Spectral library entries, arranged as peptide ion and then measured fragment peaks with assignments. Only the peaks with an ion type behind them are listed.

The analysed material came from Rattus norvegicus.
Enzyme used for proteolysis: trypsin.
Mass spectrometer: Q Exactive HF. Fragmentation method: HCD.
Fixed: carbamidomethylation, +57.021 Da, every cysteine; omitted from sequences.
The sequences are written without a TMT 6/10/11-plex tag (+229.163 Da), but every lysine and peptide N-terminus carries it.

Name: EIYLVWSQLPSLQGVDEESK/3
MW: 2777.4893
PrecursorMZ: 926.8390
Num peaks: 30
101.071 17 imm Q
136.076 57 imm Y
230.171 14 cleaved tag
329.183 7 internal SQL
376.276 23 y1
398.241 5 internal LQGV
426.235 44 internal SQLP
463.308 24 y2
483.257 5 internal PSLQG
582.326 9 internal PSLQGV
592.352 16 y3
617.331 3 y9(2+)
700.365 6 y11-H2O(2+)
700.864 7 y11-NH3(2+)
709.374 75 y11(2+)
721.394 28 y4
765.917 19 y12(2+)
836.420 47 y5
935.499 14 y6
992.511 74 y7
1102.556 7 y8-H2O
1103.543 20 y8-NH3
1120.572 25 y8
1233.656 9 y9
1320.675 8 y10
1399.717 5 y11-H2O
1400.717 6 y11-NH3
1417.739 100 y11
1530.813 3 y12
1745.919 12 y14
Est. probability: 99%

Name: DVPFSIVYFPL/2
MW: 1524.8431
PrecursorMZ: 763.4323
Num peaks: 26
120.081 32 imm F
136.076 25 imm Y
201.123 2 internal SI
211.144 5 y2-H2O
217.134 3 internal PF-CO
229.155 100 y2
235.144 1 internal VY-CO
245.128 4 internal PF
263.140 3 internal VY
345.199 5 b1
376.224 8 y3
416.271 3 a2
444.265 27 b2
541.316 1 b3
544.318 1 internal PFSIV
688.390 6 b4
707.381 1 internal PFSIVY
757.410 19 b5-H2O
775.421 27 b5
870.490 5 b6-H2O
888.505 40 b6
959.578 1 a7
987.573 36 b7
1122.641 4 a8
1150.636 20 b8
1297.703 5 b9
Est. probability: 99%

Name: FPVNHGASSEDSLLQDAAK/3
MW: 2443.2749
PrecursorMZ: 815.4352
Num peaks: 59
101.071 4 imm Q
110.072 22 imm H
230.171 23 cleaved tag
242.150 5 internal LQ
349.244 5 a1
357.179 3 internal LQD
372.217 8 y5-H2O(2+)
376.276 53 y1
377.236 23 b1
412.734 12 b5(2+)
432.734 3 b6-NH3(2+)
441.246 37 b6(2+)
447.314 54 y2
468.253 4 b7-NH3(2+)
476.765 30 b7(2+)
511.274 10 b8-H2O(2+)
518.351 77 y3
520.280 19 b8(2+)
554.790 11 b9-H2O(2+)
563.797 4 b9(2+)
573.361 12 b3
619.314 16 b10-H2O(2+)
628.319 18 b10(2+)
633.379 94 y4
659.407 4 a4
676.823 6 b11-H2O(2+)
677.317 7 b11-NH3(2+)
685.832 66 b11(2+)
687.407 32 b4
720.343 90 b12-H2O(2+)
729.348 92 b12(2+)
743.426 11 y5-H2O
744.413 31 y5-NH3
761.437 100 y5
776.885 70 b13-H2O(2+)
785.891 44 b13(2+)
796.474 5 a5
809.433 6 prec-H2O(3+)
809.761 14 prec-NH3(3+)
824.464 23 b5
833.424 3 b14-H2O(2+)
833.933 5 b14-H2O(2+) isotope
842.432 24 b14(2+)
874.521 73 y6
879.442 3 y15(2+)
881.487 6 b6
906.465 10 b15(2+)
952.518 7 b7
963.978 17 b16(2+)
987.605 11 y7
999.492 4 b17(2+)
1034.535 3 y18(2+)
1074.639 18 y8
1189.666 10 y9
1370.645 5 b11
1405.732 5 y11
1457.692 4 b12
1492.764 7 y12
1570.777 4 b13
Est. probability: 99%

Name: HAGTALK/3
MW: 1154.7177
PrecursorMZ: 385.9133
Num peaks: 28
110.072 27 imm H
145.098 4 internal TA-CO
173.092 3 internal TA
184.121 6 b1(2+)
219.637 9 b2(2+)
230.171 33 cleaved tag
245.184 3 y2(2+)
248.148 20 b3(2+)
289.666 47 b4-H2O(2+)
298.672 10 b4(2+)
325.186 8 b5-H2O(2+)
334.191 4 b5(2+)
339.235 5 a1
367.229 31 b1
376.276 100 y1
379.907 3 prec-H2O(3+)
410.271 2 a2
438.268 8 b2
489.361 52 y2
495.289 15 b3
560.398 18 y3
568.338 3 a4
578.327 9 b4-H2O
596.338 12 b4
649.362 5 b5-H2O
661.445 3 y4
667.371 9 b5
718.470 2 y5
Est. probability: 98%